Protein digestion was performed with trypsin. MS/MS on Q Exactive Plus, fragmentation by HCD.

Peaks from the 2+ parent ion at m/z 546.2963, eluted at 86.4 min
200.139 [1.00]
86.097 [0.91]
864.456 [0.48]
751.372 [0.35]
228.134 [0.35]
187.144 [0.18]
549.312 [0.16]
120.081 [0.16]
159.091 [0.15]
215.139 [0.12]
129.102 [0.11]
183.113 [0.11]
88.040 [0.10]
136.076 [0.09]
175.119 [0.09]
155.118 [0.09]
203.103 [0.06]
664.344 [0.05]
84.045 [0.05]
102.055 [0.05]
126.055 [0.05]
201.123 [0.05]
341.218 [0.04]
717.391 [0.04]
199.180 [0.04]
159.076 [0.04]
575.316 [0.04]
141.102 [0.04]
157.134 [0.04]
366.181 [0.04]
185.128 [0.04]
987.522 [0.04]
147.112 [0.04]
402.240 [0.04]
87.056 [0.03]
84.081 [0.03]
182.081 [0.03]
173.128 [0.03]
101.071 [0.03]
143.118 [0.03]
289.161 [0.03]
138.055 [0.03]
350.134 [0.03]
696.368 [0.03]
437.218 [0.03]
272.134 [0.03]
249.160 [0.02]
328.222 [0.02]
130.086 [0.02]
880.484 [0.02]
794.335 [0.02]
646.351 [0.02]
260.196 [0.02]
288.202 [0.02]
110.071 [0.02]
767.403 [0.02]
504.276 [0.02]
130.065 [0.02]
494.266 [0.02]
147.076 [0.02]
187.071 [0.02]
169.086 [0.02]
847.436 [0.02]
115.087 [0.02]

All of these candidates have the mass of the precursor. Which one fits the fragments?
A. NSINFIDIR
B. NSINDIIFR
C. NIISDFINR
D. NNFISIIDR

Candidate C. Looking at matched b and y ions, we get 2 for A, 1 for B, 9 for C and 1 for D.

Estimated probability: 99%
Marked peaks: 175.119 = y1; 289.161 = y2; 402.240 = y3; 549.312 = y4; 664.344 = y5; 751.372 = y6; 864.456 = y7; 228.134 = b2; 341.218 = b3; 272.134 = y2-NH3; 847.436 = y7-NH3; 87.056 = a1; 200.139 = a2; 173.128 = internal IS-CO; 183.113 = internal IS-H2O; 201.123 = internal IS; 350.134 = internal SDF; 86.097 = immonium L/I; 88.040 = immonium D; 120.081 = immonium F